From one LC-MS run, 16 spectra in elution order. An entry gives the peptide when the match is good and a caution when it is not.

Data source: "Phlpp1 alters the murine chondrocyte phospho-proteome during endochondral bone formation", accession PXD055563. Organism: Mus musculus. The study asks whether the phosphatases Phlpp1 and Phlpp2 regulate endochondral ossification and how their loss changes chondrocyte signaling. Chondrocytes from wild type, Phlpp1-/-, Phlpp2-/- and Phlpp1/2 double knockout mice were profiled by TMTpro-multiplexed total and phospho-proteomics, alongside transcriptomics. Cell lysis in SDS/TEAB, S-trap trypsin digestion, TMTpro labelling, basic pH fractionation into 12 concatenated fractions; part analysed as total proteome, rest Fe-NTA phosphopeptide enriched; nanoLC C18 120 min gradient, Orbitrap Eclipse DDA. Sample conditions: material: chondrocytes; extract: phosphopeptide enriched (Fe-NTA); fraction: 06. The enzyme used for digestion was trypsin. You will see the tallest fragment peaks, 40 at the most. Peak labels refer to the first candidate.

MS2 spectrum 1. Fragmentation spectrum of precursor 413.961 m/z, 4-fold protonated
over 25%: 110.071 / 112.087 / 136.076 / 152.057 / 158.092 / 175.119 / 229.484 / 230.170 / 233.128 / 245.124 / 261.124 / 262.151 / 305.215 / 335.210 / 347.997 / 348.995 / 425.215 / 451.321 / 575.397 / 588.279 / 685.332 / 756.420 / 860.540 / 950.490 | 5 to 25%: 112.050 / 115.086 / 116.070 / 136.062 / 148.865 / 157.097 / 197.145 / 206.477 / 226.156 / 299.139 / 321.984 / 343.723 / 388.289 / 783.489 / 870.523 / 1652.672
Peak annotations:
112.087: imm. R-NH3
136.076: imm. Y
158.092: y1-NH3
175.119: y1
206.477: b2(3+)
233.128: internal PY-CO
245.124: y2-NH3
261.124: internal PY
262.151: y2
305.215: cleaved tag
343.723: b3-H3PO4(2+)
425.215: y3
588.279: y4
685.332: y5
756.420: a3
783.489: b4-H3PO4
870.523: b5-H3PO4
950.490: b5-H2O
Candidates:
  [TMTpro]-RRS[Phospho]PSPYYSR, probability 0.95

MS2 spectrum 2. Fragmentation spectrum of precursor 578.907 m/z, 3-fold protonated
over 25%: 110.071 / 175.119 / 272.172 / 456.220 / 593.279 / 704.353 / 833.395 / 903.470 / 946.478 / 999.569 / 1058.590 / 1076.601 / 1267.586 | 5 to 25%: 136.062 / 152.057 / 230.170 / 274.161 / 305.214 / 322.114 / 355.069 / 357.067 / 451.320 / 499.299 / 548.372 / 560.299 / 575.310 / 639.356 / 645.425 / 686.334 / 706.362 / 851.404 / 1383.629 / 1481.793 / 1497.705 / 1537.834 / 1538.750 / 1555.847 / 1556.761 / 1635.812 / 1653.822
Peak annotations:
110.071: imm. H
175.119: y1
272.172: y2
305.214: cleaved tag
456.220: y4-H3PO4
575.310: b4-H3PO4
593.279: y5-H3PO4
704.353: b5-H3PO4
706.362: y6-H3PO4
833.395: b6-H3PO4
946.478: b7-H3PO4
Candidates:
  [TMTpro]-GGSS[Phospho]EELHDS[Phospho]PR, probability 0.65
  [TMTpro]-GGS[Phospho]SEELHDS[Phospho]PR, probability 0.35
Localization is not certain.

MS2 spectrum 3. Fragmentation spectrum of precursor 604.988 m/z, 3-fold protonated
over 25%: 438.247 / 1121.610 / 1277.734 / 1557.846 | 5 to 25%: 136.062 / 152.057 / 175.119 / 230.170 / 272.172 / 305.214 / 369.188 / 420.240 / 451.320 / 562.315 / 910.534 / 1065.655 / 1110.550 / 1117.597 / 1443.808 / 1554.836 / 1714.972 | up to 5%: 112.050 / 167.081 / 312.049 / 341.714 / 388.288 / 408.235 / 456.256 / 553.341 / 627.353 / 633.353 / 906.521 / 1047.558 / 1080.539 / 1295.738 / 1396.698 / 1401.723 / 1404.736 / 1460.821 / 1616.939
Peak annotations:
175.119: y1
272.172: y2
305.214: cleaved tag
420.240: b1
438.247: y4-H3PO4
562.315: b3
633.353: b4
1065.655: b5
1277.734: b7
1295.738: y10-H3PO4
1443.808: b9-H3PO4
Candidates:
  [TMTpro]-DAAAK[TMTpro]PDPS[Phospho]PR, probability 0.99

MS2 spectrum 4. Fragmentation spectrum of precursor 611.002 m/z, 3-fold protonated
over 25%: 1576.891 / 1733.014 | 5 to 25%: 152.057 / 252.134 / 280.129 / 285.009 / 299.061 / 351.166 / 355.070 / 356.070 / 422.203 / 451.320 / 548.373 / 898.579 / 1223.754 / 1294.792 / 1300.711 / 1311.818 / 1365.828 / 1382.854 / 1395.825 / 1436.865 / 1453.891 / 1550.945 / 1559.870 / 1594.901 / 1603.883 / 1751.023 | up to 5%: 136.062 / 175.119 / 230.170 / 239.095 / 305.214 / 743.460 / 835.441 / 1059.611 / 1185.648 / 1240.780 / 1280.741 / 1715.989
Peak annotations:
280.129: b3-H3PO4
305.214: cleaved tag
351.166: b4-H3PO4
422.203: b5-H3PO4
451.320: y1
548.373: y2
835.441: b9-H3PO4
898.579: y5
1185.648: b12-H3PO4
1223.754: y8-NH3
1240.780: y8
1294.792: y9-NH3
1311.818: y9
1365.828: y10-NH3
1382.854: y10
1436.865: y11-NH3
1453.891: y11
1550.945: y12
Candidates:
  [Acetyl]-AS[Phospho]PAAASVRPPRPK[TMTpro], probability 0.99

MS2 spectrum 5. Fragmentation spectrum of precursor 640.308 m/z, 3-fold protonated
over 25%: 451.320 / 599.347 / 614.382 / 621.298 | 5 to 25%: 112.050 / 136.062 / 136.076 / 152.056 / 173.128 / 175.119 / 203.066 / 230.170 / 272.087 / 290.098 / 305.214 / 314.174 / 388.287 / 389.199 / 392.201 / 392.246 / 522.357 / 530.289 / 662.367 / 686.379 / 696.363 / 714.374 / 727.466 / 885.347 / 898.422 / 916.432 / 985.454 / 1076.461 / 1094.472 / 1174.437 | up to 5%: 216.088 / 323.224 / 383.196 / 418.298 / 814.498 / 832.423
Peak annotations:
136.076: imm. Y
203.066: internal SD
272.087: internal SSD-H2O
290.098: internal SSD
305.214: cleaved tag
392.246: b1
451.320: y1
614.382: y2
621.298: b3-H3PO4
727.466: y3
814.498: y4
885.347: b5-H2O
1094.472: b8-H3PO4
1174.437: b8-H2O
Candidates:
  [TMTpro]-SC[Carbamidomethyl]S[Phospho]PSSDSIYK[TMTpro], probability 0.95

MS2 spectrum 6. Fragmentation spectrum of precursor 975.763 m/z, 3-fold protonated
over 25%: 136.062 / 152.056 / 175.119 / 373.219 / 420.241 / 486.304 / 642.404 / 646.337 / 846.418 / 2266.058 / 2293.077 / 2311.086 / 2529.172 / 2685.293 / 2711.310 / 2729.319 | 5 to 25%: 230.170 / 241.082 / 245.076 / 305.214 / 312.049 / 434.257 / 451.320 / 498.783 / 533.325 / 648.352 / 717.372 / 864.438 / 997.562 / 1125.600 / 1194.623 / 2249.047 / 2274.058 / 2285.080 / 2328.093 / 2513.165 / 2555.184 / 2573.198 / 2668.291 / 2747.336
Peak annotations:
175.119: y1
305.214: cleaved tag
373.219: y3
420.241: b1
486.304: y4
498.783: y9-H3PO4(2+)
642.404: y5
646.337: b3
717.372: b4
846.418: b5
1125.600: y10-H3PO4
Candidates:
  [TMTpro]-DPEAETQEETTS[Phospho]EGS[Phospho]IDRIPTR, probability 0.40
  [TMTpro]-DPEAET[Phospho]QEETTSEGS[Phospho]IDRIPTR, probability 0.25
  [TMTpro]-DPEAETQEET[Phospho]TSEGS[Phospho]IDRIPTR, probability 0.10
  [TMTpro]-DPEAETQEETT[Phospho]SEGS[Phospho]IDRIPTR, probability 0.10
Localization is not certain.

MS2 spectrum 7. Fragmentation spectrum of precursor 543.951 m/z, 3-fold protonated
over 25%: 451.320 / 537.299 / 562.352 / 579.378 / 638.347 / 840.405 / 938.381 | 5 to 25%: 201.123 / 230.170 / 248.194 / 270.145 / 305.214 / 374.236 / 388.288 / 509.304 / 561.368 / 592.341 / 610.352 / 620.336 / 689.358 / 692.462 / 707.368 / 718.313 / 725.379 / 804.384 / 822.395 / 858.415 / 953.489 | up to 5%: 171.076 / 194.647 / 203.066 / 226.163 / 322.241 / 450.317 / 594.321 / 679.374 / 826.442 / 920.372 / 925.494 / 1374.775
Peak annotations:
203.066: internal SD
226.163: y1(2+)
305.214: cleaved tag
451.320: y1
537.299: b2-H3PO4
561.368: y2-H2O
562.352: y2-NH3
579.378: y2
638.347: b3-H3PO4
692.462: y3
718.313: b3-H2O
725.379: b4-H3PO4
840.405: b5-H3PO4
920.372: b5-H2O
938.381: b5
953.489: b6-H3PO4
Candidates:
  [TMTpro]-S[Phospho]YTSDLQK[TMTpro], probability 0.98

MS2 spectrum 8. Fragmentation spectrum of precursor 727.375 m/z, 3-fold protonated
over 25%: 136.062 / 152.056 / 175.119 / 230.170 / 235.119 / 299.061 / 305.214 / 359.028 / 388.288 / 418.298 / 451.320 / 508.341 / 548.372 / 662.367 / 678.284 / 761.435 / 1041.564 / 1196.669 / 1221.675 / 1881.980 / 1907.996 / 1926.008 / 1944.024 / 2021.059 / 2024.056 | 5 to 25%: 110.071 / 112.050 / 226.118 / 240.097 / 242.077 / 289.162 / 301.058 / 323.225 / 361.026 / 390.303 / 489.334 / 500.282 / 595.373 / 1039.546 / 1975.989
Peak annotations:
175.119: y1
289.162: y2
305.214: cleaved tag
390.303: a1
418.298: b1
489.334: b2
1221.675: y7
Candidates:
  [TMTpro]-LAS[Phospho]TSDIEEK[TMTpro]ENR, probability 0.40
  [TMTpro]-LAST[Phospho]SDIEEK[TMTpro]ENR, probability 0.25
  [TMTpro]-LASTS[Phospho]DIEEK[TMTpro]ENR, probability 0.25
Localization is not certain.

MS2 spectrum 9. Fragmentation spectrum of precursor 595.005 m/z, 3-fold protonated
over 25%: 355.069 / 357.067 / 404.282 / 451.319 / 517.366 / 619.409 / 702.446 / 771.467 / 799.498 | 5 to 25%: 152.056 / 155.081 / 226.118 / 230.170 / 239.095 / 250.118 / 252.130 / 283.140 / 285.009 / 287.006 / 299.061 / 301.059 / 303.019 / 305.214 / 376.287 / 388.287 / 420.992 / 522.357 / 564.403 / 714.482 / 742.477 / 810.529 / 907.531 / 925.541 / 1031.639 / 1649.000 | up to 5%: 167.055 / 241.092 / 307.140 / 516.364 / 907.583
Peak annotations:
155.081: internal GP
226.118: internal PQ
283.140: internal PQG
305.214: cleaved tag
376.287: a1
404.282: b1
451.319: y1
517.366: b2
522.357: y2
619.409: y3
702.446: y4-H3PO4
714.482: a4
742.477: b4
799.498: b5
Candidates:
  [TMTpro]-VLPQGPST[Phospho]PAK[TMTpro], probability 0.90
  [TMTpro]-VLPQGPS[Phospho]TPAK[TMTpro], probability 0.10
Localization is not certain.

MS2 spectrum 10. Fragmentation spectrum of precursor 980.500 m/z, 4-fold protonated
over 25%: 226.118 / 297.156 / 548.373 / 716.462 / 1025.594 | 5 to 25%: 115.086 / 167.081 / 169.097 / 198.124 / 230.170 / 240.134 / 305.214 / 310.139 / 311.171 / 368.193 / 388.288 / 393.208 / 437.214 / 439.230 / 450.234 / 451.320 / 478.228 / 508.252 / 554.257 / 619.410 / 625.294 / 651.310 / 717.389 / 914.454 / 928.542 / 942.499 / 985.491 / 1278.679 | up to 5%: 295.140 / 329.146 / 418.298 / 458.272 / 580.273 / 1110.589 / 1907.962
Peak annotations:
305.214: cleaved tag
393.208: b4(2+)
418.298: b1
458.272: y4
717.389: y7
914.454: b5
942.499: y9
985.491: b6
1110.589: y11-H3PO4
1278.679: y13-H3PO4
1907.962: b11
Candidates:
  [TMTpro]-LHDDEAMETEK[TMTpro]PLLPSQPAVS[Phospho]PQASTPVSR, probability 0.90

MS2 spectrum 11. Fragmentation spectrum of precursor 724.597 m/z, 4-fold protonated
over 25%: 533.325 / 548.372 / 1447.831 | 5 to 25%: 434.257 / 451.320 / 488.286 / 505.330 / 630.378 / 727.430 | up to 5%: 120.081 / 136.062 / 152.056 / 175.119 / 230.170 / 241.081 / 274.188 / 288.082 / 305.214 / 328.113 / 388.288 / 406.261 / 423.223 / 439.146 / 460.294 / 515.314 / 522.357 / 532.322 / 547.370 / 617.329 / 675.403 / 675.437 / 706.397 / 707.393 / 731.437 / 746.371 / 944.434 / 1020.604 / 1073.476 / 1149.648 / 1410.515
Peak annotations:
288.082: internal DDG
305.214: cleaved tag
406.261: a1
423.223: internal PPVE
434.257: b1
451.320: y1
488.286: internal PPPPV
505.330: a2
515.314: b2-H2O
533.325: b2
548.372: y2
617.329: internal PPPPVE
630.378: b3
727.430: b4
1020.604: b7
1149.648: b8
Candidates:
  [TMTpro]-EVPPPPVEES[Phospho]EEEDDDGLPK[TMTpro], probability 0.90

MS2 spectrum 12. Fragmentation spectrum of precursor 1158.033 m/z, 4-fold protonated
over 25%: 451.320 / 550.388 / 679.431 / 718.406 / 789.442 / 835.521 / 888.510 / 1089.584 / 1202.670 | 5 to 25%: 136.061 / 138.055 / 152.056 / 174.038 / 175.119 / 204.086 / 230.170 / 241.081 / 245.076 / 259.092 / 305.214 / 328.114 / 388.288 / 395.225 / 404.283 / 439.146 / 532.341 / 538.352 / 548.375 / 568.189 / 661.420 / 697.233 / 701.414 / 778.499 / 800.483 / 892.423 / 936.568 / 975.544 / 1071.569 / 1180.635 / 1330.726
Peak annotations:
241.081: internal EE-H2O
245.076: internal DE
259.092: internal EE
305.214: cleaved tag
404.283: b1
451.320: y1
532.341: b2
550.388: y2
661.420: y3-H2O
679.431: y3
718.406: b4
778.499: y4
789.442: b5
835.521: y5
888.510: b6
936.568: y6
975.544: b7
1071.569: b8-H2O
1089.584: b8
1180.635: y8
1202.670: b9
1330.726: b10
Candidates:
  [TMTpro]-VQGEAVSNIQENTQT[Phospho]PTVQEES[Phospho]EEEEVDETGVEVK[TMTpro], probability 0.35
  [TMTpro]-VQGEAVSNIQENT[Phospho]QT[Phospho]PTVQEESEEEEVDETGVEVK[TMTpro], probability 0.20
  [TMTpro]-VQGEAVSNIQENTQT[Phospho]PT[Phospho]VQEESEEEEVDETGVEVK[TMTpro], probability 0.15
  [TMTpro]-VQGEAVSNIQENT[Phospho]QTPTVQEES[Phospho]EEEEVDETGVEVK[TMTpro], probability 0.10
Localization is not certain.

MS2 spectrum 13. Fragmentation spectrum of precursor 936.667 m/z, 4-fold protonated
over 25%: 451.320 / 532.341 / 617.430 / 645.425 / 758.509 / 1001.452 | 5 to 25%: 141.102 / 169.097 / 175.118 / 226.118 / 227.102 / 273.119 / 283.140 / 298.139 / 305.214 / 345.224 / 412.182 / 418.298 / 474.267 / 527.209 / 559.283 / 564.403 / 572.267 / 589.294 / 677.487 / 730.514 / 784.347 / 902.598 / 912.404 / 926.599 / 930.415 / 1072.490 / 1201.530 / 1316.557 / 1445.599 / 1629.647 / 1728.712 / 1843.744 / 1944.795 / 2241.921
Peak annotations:
141.102: internal PA-CO
169.097: internal PA
175.118: y1
226.118: internal PAG
227.102: internal PE
283.140: internal PAGG
298.139: internal PEA
305.214: cleaved tag
345.224: y3
412.182: internal PAGGE
418.298: b1
474.267: y4
532.341: b3
572.267: y5-NH3
589.294: y5
617.430: a4
645.425: b4
730.514: a5
758.509: b5
926.599: b7
930.415: y8-CH4SO
1001.452: y9-CH4SO
1072.490: y10-CH4SO
1201.530: y11-CH4SO
1316.557: y12-CH4SO
1445.599: y13-CH4SO
Candidates:
  [TMTpro]-LGGLLPAGGENGPEATDVS[Phospho]DEDEAAEM[Oxidation]EDEAVR, probability 0.60
  [TMTpro]-LGGLLPAGGENGPEAT[Phospho]DVSDEDEAAEM[Oxidation]EDEAVR, probability 0.30
Localization is not certain.

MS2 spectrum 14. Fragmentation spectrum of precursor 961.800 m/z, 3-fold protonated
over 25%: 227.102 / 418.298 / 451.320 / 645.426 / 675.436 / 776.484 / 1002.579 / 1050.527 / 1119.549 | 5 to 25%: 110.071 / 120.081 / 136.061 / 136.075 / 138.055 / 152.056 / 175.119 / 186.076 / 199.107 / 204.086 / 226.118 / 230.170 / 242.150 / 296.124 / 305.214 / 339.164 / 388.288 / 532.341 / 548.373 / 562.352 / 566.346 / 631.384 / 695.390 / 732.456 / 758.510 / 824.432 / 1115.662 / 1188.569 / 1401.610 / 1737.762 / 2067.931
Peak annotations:
199.107: internal TP
227.102: internal PE
305.214: cleaved tag
418.298: b1
451.320: y1
562.352: b3
566.346: y2
675.436: b4
695.390: y3
776.484: b5
824.432: y4
1002.579: b7
1050.527: y6
1115.662: b8
1119.549: y7-H3PO4
1401.610: y9
Candidates:
  [TMTpro]-LGSLTPEIVST[Phospho]PSS[Phospho]PEEEDK[TMTpro], probability 0.65
  [TMTpro]-LGSLTPEIVS[Phospho]TPSS[Phospho]PEEEDK[TMTpro], probability 0.30
Localization is not certain.

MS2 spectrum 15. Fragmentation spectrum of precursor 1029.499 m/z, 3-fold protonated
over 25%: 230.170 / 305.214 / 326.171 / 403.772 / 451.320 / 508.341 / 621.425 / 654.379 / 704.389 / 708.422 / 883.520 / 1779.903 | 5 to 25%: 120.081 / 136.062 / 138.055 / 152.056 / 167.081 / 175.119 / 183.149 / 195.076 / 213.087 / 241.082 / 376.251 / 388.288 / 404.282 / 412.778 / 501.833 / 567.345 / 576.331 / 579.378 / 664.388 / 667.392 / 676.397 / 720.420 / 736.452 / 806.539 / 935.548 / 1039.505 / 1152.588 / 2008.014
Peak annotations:
120.081: imm. F
305.214: cleaved tag
403.772: b2-H3PO4(2+)
451.320: y1
501.833: b4-H3PO4(2+)
508.341: y2
621.425: y3
676.397: b7-H3PO4(2+)
736.452: y4
806.539: b2-H3PO4
883.520: y5
Candidates:
  [TMTpro]-K[TMTpro]S[Phospho]PVFSDEDS[Phospho]DLDFDIGK[TMTpro], probability 0.85

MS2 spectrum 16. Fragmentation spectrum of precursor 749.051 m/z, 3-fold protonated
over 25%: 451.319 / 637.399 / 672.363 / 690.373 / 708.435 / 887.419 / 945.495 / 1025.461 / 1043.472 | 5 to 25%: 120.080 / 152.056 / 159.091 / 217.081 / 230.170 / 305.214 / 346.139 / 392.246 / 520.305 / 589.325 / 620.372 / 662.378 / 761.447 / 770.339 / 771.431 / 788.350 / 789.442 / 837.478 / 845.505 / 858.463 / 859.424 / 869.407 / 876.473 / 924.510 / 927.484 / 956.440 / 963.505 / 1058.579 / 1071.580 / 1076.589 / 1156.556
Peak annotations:
120.080: imm. F
159.091: imm. W
217.081: internal SE
305.214: cleaved tag
392.246: b1
451.319: y1
520.305: b2
589.325: b3-H3PO4
620.372: y2-NH3
637.399: y2
690.373: b4-H3PO4
708.435: y3
770.339: b4-H2O
788.350: b4
789.442: b5-H3PO4
837.478: y4
859.424: a5
869.407: b5-H2O
876.473: b6-H3PO4
887.419: b5
924.510: y5
956.440: b6-H2O
963.505: b7-H3PO4
1043.472: b7-H2O
1071.580: y6
1076.589: b8-H3PO4
1156.556: b8-H2O
Candidates:
  [TMTpro]-SQS[Phospho]TVSSIFSEAWK[TMTpro], probability 0.98